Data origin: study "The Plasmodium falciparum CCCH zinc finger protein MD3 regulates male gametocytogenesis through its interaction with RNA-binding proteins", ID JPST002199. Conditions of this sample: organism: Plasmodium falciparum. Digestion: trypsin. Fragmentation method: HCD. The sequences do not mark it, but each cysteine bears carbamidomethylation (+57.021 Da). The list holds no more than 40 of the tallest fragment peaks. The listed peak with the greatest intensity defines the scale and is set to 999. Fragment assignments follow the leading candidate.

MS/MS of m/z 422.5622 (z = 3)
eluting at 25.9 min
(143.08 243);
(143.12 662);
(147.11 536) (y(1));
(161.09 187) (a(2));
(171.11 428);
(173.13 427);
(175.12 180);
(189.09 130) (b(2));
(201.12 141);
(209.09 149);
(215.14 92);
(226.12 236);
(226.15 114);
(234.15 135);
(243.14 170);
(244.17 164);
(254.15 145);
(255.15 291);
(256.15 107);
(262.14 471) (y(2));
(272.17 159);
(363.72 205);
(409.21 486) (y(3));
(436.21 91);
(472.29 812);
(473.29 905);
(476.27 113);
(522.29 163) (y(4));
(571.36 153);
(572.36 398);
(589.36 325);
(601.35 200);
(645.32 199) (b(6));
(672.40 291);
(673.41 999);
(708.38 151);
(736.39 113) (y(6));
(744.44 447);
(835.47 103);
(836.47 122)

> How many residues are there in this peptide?
11 residues.

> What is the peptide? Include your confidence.
1. STNKVDVIFDK [99%]